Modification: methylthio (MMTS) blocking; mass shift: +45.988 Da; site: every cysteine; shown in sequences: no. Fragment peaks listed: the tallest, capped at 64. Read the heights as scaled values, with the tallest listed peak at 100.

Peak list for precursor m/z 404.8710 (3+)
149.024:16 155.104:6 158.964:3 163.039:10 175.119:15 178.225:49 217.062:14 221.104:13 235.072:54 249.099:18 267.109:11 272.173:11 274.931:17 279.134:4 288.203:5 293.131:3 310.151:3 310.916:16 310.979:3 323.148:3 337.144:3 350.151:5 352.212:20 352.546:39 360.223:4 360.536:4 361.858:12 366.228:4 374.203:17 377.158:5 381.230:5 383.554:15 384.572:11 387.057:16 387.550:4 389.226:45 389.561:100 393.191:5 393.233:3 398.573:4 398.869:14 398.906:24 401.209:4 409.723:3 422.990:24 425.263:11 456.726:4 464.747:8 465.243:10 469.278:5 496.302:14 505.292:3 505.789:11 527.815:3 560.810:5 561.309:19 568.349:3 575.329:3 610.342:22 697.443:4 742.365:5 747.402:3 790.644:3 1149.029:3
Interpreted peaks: [(175.119, "y1"), (249.099, "b2-H2O"), (267.109, "b2"), (288.203, "y2"), (293.131, "b5-H2O++"), (323.148, "internal AHN"), (350.151, "b6-H2O++"), (361.858, "y9+++"), (374.203, "y6++"), (377.158, "b3-H2O"), (398.869, "p-H2O+++"), (401.209, "y7-NH3++"), (409.723, "y7++"), (425.263, "y3"), (465.243, "y8-NH3++"), (496.302, "y4"), (610.342, "y5"), (747.402, "y6")]
Candidate sequences:
- EHQAHNAHLR 99%
Chemical formula: C50H77N21O15
Precursor mass error: +0.3 ppm
Explained intensity: 22%
Bond coverage: 9 of 9
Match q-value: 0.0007
Protein match: Leucine zipper putative tumor suppressor 2 (Lzts2, Q91YU6)
Protein's organism: Mus musculus
Neutral mass: 1211.591 Da
Residues whose order the peaks leave open: none

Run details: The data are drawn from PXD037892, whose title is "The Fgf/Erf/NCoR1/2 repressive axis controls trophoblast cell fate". The sample derives from Mus musculus. Recorded for this sample: strain: TSGFP trophoblast stem cell line; material: trophoblast stem cells; genotype: Tbl1x-3xFlag overexpression; treatment: PD0325901; dose: 3 µM; extract: anti-FLAG co-immunoprecipitation of nuclear extract, on-bead digest; method: Orbitrap Fusion Lumos. The digestion used trypsin. Fragment ions were generated by HCD.